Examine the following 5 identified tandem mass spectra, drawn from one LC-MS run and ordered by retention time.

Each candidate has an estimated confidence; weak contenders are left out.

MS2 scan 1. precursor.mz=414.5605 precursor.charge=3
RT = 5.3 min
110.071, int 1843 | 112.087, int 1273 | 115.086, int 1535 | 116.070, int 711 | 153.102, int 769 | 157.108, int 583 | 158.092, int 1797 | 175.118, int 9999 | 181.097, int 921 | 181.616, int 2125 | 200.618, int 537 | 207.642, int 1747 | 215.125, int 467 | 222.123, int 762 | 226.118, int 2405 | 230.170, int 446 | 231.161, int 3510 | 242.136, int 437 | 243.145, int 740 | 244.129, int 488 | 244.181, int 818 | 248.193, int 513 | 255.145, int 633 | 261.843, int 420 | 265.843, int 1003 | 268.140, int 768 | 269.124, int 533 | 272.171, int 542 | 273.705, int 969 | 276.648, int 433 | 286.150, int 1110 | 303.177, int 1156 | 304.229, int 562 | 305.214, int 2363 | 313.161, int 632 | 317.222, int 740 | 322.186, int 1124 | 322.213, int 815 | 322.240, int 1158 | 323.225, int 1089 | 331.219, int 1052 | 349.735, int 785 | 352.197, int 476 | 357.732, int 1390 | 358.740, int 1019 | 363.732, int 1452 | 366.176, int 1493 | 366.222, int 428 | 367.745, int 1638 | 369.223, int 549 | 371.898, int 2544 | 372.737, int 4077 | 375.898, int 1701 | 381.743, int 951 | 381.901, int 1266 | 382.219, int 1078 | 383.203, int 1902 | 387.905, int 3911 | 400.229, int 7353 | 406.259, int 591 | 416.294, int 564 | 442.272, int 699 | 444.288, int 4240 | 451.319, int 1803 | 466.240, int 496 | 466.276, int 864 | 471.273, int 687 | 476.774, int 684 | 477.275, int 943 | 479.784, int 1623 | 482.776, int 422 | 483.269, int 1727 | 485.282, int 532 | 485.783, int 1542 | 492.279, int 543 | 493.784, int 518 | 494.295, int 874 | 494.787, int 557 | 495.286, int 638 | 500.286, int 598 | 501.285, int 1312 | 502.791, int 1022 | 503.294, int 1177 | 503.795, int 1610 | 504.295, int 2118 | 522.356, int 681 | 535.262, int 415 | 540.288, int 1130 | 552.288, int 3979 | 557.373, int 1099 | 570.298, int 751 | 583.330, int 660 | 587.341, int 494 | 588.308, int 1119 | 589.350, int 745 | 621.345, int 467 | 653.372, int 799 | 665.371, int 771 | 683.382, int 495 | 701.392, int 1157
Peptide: (+304.21)-RLST(+79.97)PQR
Assignment confidence: probable, 90%
Alternatives: (+304.21)-RLS(+79.97)TPQR (unlikely, 5%)
The doubt is over which residue is modified.
Precursor error: -1.4 ppm
Explained intensity: 34%
From protein: Protein AHNAK2 (AHNAK2, Q8IVF2)
Protein positions: 507-513
Precursor neutral mass: 1240.660 Da
Order taken from the database: L2-S3
Ion assignments for the first candidate: y1 175.118, y2 303.177, y3 400.229, y3++ 200.618, b1++ 231.161, b3++ 331.219, y1-H2O 157.108, y1-NH3 158.092, y2-NH3 286.150, y3-H2O 382.219, y3-NH3 383.203, y4-H3PO4 483.269, y4-H3PO4++ 242.136, y5-H3PO4 570.298, y6-H3PO4 683.382, b2-NH3 557.373, b3-H2O++ 322.213, b4-H3PO4++ 372.737, parent-H3PO4+++ 381.901, imm(R-NH3) 112.087, cleaved tag 305.214

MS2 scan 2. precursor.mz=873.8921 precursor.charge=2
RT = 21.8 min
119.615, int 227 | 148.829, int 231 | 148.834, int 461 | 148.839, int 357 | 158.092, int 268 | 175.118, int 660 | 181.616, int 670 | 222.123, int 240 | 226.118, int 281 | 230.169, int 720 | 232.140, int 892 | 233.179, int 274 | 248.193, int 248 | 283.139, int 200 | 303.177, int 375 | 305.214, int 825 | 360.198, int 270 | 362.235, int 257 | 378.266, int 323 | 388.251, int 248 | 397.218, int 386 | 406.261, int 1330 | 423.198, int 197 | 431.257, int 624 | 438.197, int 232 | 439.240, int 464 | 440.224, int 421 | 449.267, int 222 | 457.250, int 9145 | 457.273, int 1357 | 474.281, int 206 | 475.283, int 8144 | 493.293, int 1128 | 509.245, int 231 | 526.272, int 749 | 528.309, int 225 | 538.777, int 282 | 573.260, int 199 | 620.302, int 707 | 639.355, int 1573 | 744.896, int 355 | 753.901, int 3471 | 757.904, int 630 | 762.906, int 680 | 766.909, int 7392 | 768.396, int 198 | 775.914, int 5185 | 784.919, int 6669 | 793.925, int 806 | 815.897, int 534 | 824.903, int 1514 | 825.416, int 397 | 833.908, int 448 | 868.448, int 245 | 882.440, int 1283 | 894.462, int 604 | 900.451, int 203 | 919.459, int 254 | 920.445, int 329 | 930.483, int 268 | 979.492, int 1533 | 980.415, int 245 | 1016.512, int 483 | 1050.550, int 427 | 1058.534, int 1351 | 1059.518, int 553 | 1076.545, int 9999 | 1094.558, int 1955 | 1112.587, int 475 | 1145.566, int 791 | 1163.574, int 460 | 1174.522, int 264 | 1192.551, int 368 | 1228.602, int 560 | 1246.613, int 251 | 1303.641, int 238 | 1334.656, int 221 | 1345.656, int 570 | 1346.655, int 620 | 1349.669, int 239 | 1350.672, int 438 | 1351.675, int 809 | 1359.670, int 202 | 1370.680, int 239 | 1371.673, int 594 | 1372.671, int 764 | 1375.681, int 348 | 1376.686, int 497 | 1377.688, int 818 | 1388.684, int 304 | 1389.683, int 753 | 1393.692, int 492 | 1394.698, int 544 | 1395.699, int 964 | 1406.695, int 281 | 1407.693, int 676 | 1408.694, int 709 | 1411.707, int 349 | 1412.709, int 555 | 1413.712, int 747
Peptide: (+304.21)-TS(+79.97)PPGGELS(+79.97)PGAGR
Assignment confidence: confident, 98%
Alternatives: none
Precursor error: -0.9 ppm
Explained intensity: 42%
From protein: Forkhead box protein C2 (FOXC2, Q99958)
Protein positions: 280-293
Precursor neutral mass: 1745.770 Da
Order taken from the database: G5-S9
Ion assignments: y1 175.118, y2 232.140, y3 303.177, y4 360.198, y5 457.250, y10 980.415, y12 1174.522, b1 406.261, b2 573.260, y1-NH3 158.092, y5-NH3 440.224, y6-H3PO4 526.272, y7-H3PO4 639.355, y8-H3PO4 768.396, y9-H3PO4 825.416, y10-H3PO4 882.440, y11-H3PO4 979.492, y12-H3PO4 1076.545, y12-H3PO4++ 538.777, b2-H3PO4 475.283, b9-H3PO4 1192.551, a1 378.266, parent-H3PO4++ 824.903, int PGA 226.118, int PGAG 283.139, int PPGGE 438.197, cleaved tag 305.214

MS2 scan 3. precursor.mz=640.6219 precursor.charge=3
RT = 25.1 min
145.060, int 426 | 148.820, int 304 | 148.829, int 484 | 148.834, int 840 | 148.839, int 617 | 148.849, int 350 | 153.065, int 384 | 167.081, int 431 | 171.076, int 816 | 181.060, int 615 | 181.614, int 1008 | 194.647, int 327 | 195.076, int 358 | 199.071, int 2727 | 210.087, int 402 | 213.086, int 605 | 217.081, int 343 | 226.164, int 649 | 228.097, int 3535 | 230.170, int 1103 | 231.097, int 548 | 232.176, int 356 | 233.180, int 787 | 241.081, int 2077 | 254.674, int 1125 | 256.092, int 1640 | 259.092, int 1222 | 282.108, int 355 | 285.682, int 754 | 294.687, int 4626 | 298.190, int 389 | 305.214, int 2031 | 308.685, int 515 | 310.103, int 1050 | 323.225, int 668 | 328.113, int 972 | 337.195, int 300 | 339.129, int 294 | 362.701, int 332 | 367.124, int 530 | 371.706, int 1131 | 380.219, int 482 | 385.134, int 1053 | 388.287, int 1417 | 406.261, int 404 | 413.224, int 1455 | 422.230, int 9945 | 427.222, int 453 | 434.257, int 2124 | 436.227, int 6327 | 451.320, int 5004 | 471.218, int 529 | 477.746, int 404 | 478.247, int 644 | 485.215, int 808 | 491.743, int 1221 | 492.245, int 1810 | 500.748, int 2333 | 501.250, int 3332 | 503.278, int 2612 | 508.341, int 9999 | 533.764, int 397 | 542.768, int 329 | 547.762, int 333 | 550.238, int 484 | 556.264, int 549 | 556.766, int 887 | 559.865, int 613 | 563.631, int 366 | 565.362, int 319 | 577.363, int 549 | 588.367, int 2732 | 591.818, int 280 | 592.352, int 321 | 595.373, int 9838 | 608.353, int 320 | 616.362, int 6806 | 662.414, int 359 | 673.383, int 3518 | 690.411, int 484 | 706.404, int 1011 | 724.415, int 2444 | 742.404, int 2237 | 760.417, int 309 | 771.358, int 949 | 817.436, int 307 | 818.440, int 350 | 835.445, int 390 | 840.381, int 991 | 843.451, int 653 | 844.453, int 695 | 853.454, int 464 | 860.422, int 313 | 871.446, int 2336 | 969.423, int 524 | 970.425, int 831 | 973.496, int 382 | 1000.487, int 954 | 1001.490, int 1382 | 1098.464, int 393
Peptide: (+304.21)-ES(+79.97)LGS(+79.97)EEESGK(+304.21)
Assignment confidence: confident, 99%
Alternatives: none
Precursor error: -1.1 ppm
Explained intensity: 38%
From protein: FACT complex subunit SPT16 (SUPT16H, Q9Y5B9)
Protein positions: 978-988
Precursor neutral mass: 1918.844 Da
Order taken from the database: S2-G4, S5-E6
Ion assignments: y1 451.320, y1++ 226.164, y2 508.341, y2++ 254.674, y3 595.373, y3++ 298.190, y4 724.415, y5 853.454, b1 434.257, b4 771.358, y3-H2O 577.363, y4-H2O 706.404, y5-H2O 835.445, b2-H3PO4 503.278, b3-H3PO4 616.362, b4-H3PO4 673.383, b5-H3PO4 840.381, b6-H3PO4 969.423, b7-H3PO4 1098.464, a1 406.261, cleaved tag 305.214

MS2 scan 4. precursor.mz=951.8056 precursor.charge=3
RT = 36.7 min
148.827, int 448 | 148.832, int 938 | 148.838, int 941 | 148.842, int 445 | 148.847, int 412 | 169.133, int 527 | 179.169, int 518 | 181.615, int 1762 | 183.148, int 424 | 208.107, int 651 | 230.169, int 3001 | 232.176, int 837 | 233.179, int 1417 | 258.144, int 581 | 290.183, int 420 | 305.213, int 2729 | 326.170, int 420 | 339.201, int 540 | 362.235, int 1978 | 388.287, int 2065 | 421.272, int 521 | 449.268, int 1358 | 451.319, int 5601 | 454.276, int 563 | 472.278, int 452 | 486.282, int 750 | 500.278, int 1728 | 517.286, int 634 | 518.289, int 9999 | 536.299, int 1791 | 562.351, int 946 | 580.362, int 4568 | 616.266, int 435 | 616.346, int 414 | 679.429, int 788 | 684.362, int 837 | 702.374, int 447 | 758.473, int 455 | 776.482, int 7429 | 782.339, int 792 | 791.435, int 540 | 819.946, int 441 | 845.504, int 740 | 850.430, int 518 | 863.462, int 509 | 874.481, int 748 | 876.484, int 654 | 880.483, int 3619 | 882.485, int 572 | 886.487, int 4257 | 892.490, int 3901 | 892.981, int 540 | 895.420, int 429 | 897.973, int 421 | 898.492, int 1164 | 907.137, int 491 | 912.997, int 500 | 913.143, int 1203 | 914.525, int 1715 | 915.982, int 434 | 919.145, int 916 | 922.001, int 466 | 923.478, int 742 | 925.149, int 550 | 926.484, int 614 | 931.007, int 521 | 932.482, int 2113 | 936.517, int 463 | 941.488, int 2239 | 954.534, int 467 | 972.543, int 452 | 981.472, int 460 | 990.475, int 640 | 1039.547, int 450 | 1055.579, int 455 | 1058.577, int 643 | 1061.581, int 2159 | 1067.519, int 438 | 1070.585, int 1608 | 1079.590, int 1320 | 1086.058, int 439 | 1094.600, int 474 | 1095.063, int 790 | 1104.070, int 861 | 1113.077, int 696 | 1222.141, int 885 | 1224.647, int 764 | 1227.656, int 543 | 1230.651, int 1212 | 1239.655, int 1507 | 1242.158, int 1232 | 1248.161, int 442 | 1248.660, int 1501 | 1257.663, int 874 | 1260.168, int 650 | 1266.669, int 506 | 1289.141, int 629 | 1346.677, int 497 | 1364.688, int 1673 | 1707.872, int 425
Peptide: (+304.21)-GSS(+79.97)PSIRPIQGSQGSSS(+79.97)PVEK(+304.21)
Assignment confidence: probable, 90%
Alternatives: (+304.21)-GSS(+79.97)PSIRPIQGSQGSS(+79.97)SPVEK(+304.21) (unlikely, 5%)
The doubt is over which residue is modified.
Precursor error: -0.6 ppm
Explained intensity: 39%
From protein: Ubiquitin carboxyl-terminal hydrolase BAP1 (BAP1, Q92560)
Protein positions: 581-601
Precursor neutral mass: 2852.395 Da
Order taken from the database: P4-S17
Ion assignments for the first candidate: y1 451.319, y2 580.362, y3 679.429, y4 776.482, b1 362.235, b2 449.268, b3 616.266, y2-H2O 562.351, y4-H2O 758.473, y5-H3PO4 845.504, y15-H3PO4++ 922.001, y18-H3PO4++ 1070.585, b3-H3PO4 518.289, b5-H3PO4 702.374, b5-H2O 782.339, b6-H2O 895.420, b7-H3PO4++ 486.282, b13-H3PO4++ 791.435, b14-H3PO4++ 819.946, b15-H3PO4++ 863.462, b17-H3PO4++ 990.475, a2 421.272, parent-H3PO4+++ 919.145, int PVE 326.170, int PIQ 339.201, int PSIR 454.276, cleaved tag 305.213

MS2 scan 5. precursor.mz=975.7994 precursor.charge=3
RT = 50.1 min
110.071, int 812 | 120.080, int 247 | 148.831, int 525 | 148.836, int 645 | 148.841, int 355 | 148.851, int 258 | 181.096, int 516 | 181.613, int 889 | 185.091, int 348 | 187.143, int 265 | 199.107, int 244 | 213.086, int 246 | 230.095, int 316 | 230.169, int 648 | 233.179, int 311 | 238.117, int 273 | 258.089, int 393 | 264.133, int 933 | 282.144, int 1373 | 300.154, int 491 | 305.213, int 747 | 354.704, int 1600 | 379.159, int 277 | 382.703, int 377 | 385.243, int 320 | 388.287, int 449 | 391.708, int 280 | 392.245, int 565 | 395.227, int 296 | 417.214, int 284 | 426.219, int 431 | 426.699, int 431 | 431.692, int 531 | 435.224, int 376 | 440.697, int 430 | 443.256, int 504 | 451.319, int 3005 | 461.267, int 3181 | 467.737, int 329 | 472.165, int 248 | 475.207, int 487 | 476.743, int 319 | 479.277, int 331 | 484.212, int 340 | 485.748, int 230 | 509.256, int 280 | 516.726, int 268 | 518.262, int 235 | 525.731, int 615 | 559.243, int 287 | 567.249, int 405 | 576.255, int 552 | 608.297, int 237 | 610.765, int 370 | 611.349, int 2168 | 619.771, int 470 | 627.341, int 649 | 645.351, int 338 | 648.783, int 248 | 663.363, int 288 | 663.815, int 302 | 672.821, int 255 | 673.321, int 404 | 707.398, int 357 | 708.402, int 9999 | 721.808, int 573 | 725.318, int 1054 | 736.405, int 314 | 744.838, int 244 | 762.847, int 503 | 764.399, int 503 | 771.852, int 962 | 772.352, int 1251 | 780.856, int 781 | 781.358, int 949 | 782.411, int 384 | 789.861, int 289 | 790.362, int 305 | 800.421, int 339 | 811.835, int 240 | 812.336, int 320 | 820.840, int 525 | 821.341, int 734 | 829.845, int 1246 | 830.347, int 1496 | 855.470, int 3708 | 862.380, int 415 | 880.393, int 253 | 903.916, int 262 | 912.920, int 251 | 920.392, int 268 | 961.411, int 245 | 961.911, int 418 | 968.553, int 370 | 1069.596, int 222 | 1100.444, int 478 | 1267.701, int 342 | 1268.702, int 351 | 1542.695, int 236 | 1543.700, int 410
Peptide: (+304.21)-SS(+79.97)PSHSTTSGETDPTTIFPC(+57.02)K(+304.21)
Assignment confidence: probable, 95%
Alternatives: none
Precursor error: +0.1 ppm
Explained intensity: 68%
From protein: Transcriptional-regulating factor 1 (TRERF1, Q96PN7)
Protein positions: 1069-1089
Precursor neutral mass: 2924.376 Da
Order taken from the database: P3-H5, T7-E11, T12-D13, P14-T15
Ion assignments: y1 451.319, y2 611.349, y3 708.402, y3++ 354.704, y4 855.470, y5 968.553, y6 1069.596, y8 1267.701, b1 392.245, b2 559.243, b5 880.393, b5++ 440.697, b6++ 484.212, b11++ 721.808, b13++ 829.845, b2-H3PO4 461.267, b4-H3PO4 645.351, b4-H2O 725.318, b5-H3PO4 782.411, b5-H2O 862.380, b5-H3PO4++ 391.708, b5-H2O++ 431.692, b6-H3PO4++ 435.224, b6-H2O++ 475.207, b7-H3PO4++ 485.748, b7-H2O++ 525.731, b8-H2O++ 576.255, b9-H2O++ 619.771, b10-H3PO4++ 608.297, b11-H3PO4++ 672.821, b13-H3PO4++ 780.856, b13-H2O++ 820.840, int PT-H2O 181.096, int PS 185.091, int PT 199.107, int DP 213.086, int PC(+57.02)-CO 230.095, int PC(+57.02) 258.089, int PTT-H2O 282.144, int PTT 300.154, imm(H) 110.071, imm(F) 120.080, cleaved tag 305.213, b11-H3PO4++ M+1 673.321, b13-H3PO4++ M+1 781.358, b13-H2O++ M+1 821.341, b13++ M+1 830.347, y8 M+1 1268.702

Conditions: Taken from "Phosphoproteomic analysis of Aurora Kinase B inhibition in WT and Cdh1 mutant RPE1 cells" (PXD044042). Species of origin: Homo sapiens. Sample details: strain: RPE1; material: cells; tmt mix: wild type and Cdh1 mutant, barasertib and untreated. Proteolysis was carried out with trypsin. Spectra from Orbitrap Eclipse, fragmentation method HCD.